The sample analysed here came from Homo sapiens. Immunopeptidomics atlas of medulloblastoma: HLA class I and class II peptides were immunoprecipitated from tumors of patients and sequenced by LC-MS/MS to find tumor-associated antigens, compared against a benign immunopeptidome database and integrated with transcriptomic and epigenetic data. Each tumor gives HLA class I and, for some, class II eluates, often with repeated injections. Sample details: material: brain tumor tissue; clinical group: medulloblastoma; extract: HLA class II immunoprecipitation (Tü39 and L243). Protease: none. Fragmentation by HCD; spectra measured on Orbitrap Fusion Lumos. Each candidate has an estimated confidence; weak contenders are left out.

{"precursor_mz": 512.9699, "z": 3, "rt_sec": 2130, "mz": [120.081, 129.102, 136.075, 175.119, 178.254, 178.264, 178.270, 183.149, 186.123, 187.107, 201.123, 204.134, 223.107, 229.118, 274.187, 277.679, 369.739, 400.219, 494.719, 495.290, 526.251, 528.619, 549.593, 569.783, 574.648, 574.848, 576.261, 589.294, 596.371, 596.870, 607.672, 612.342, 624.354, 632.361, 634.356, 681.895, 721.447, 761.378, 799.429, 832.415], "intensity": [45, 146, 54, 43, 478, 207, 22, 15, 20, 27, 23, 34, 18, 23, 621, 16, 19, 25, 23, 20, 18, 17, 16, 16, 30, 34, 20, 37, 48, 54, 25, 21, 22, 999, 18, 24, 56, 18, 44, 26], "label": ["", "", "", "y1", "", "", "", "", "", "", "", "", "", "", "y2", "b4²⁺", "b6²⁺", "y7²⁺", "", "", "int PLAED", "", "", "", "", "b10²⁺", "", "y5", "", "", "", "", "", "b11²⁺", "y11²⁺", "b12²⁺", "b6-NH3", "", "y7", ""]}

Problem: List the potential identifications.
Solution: LRQRLAPLAEDVR 0.99

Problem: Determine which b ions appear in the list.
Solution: b4, b6, b10, b11 and b12.

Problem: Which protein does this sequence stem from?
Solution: Apolipoprotein A-IV (APOA4, P06727), residues 263 to 275.

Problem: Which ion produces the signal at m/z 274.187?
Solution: Peak m/z 274.187 -> y2: the last 2 residues (VR), charge 1+.